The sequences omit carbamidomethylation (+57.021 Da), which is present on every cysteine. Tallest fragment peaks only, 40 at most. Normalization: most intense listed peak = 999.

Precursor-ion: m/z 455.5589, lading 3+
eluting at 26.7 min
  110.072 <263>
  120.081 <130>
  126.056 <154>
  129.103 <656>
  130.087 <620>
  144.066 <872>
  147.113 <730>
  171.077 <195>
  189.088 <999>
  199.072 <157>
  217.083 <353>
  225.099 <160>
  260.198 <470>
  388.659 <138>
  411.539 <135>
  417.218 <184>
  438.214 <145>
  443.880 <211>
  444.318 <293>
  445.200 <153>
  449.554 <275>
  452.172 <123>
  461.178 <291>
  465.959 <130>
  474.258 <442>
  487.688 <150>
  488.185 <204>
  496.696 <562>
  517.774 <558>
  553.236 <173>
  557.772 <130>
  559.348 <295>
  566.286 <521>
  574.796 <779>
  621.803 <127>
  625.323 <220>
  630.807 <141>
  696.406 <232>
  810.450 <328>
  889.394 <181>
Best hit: DTNSHNHDALLK
How sure: 99%
Modified residues: none
Theoretical neutral mass: 1363.6480 Da
Error: +5.0 ppm
Explained intensity: 78%
Bonds covered: 11 of 11
Neutral mass: 1363.655 Da
Stretches of unproven order: none
Explained peaks:
immonium H: 110.072
y1-H2O: 129.103
y1-NH3: 130.087
y1: 147.113
a2: 189.088
b2-H2O: 199.072
b2: 217.083
internal SH: 225.099
y2: 260.198
y11^3: 417.218
y4: 444.318
prec-H2O^3: 449.554
b8-H2O^2: 452.172
b8^2: 461.178
y8^2: 474.258
b9-H2O^2: 487.688
b9-NH3^2: 488.185
b9^2: 496.696
y9^2: 517.774
b10^2: 553.236
y5: 559.348
y10-NH3^2: 566.286
y10^2: 574.796
y11^2: 625.323
y6: 696.406
y7: 810.450

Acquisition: The analysed material came from Homo sapiens. The data were collected using HCD fragmentation.